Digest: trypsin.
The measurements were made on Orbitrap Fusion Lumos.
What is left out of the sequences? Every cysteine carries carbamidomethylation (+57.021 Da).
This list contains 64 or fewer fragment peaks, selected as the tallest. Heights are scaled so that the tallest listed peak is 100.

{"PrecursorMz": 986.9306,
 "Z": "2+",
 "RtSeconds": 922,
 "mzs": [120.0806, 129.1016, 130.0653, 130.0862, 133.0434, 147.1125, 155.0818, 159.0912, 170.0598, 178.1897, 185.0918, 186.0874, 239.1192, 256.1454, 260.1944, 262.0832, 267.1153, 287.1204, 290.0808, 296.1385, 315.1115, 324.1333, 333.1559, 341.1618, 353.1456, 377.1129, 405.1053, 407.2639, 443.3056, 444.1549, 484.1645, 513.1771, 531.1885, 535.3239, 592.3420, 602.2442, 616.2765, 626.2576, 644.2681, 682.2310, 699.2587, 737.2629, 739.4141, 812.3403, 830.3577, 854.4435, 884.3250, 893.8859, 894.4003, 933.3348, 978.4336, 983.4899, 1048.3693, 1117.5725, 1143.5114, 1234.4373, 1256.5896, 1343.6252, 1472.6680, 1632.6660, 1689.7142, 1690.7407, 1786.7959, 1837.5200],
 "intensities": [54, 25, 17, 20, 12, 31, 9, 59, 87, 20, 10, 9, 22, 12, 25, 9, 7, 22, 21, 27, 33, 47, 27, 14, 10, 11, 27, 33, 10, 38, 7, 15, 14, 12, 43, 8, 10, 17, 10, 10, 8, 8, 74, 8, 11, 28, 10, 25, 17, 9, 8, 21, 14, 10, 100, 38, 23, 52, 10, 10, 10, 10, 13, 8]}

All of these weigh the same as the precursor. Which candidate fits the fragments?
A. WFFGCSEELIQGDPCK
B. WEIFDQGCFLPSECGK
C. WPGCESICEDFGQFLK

Option C, WPGCESICEDFGQFLK. Series b and y, matched ions: 3 for A, 3 for B and 18 for C.

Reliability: near certain, 99%
Marked peaks: 147.1125 [y1], 260.1944 [y2], 407.2639 [y3], 535.3239 [y4], 592.3420 [y5], 739.4141 [y6], 854.4435 [y7], 983.4899 [y8], 1143.5114 [y9], 1256.5896 [y10], 1343.6252 [y11], 1472.6680 [y12], 1689.7142 [y14], 1786.7959 [y15], 893.8859 [y15++], 341.1618 [b3], 830.3577 [b7], 1234.4373 [b10], 129.1016 [y1-H2O], 130.0862 [y1-NH3], 699.2587 [b6-H2O], 812.3403 [b7-H2O], 256.1454 [a2], 978.4336 [prec-NH3++], 155.0818 [internal PG], 186.0874 [internal GQ], 262.0832 [internal CE-CO], 290.0808 [internal CE], 315.1115 [internal PGC], 333.1559 [internal FGQ], 377.1129 [internal CES], 405.1053 [internal CED], 444.1549 [internal PGCE], 531.1885 [internal PGCES], 644.2681 [internal PGCESI], 120.0806 [F immonium], 133.0434 [C(cam) immonium], 159.0912 [W immonium]